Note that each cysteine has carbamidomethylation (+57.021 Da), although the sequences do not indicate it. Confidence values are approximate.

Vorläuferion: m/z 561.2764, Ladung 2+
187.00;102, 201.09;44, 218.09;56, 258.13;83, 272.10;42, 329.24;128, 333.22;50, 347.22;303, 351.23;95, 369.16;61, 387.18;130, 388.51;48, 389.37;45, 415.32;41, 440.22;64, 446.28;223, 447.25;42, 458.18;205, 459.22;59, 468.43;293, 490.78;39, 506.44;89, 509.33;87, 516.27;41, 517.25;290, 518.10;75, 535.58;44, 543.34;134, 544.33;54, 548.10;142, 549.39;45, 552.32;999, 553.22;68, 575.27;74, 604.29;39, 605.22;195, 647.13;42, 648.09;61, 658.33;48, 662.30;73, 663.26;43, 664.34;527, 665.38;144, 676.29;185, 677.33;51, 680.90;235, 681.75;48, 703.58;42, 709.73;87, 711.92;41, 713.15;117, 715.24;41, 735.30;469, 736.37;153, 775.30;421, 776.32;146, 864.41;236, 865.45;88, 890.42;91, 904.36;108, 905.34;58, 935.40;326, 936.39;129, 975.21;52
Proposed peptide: GEAEAFAVEAK, probability 0.99
Modified residues: none
Matched intensity: 75%
Bond coverage: 8 of 10
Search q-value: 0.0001
Peaks accounted for: 187.00 -> b2 | 201.09 -> y2-NH3 | 218.09 -> y2 | 258.13 -> b3 | 329.24 -> y3-H2O | 347.22 -> y3 | 369.16 -> b4-H2O | 387.18 -> b4 | 440.22 -> b5-H2O | 446.28 -> y4 | 447.25 -> y4 iso1 | 458.18 -> b5 | 459.22 -> b5 iso1 | 468.43 -> y9 2+ | 517.25 -> y5 | 518.10 -> y5 iso1 | 552.32 -> precursor-H2O 2+ | 605.22 -> b6 | 658.33 -> b7-H2O | 664.34 -> y6 | 665.38 -> y6 iso1 | 676.29 -> b7 | 677.33 -> b7 iso1 | 735.30 -> y7 | 736.37 -> y7 iso1 | 775.30 -> b8 | 776.32 -> b8 iso1 | 864.41 -> y8 | 865.45 -> y8 iso1 | 904.36 -> b9 | 905.34 -> b9 iso1 | 935.40 -> y9 | 936.39 -> y9 iso1

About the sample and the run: The sample was sourced from Magallana gigas. Conditions of this sample: material: gill mitochondria; extract: phosphoprotein-enriched mitochondrial proteins. Protease for the digest: trypsin. For these spectra the fragmentation method was CID. MS2 resolution: low (0.5 m/z tolerance).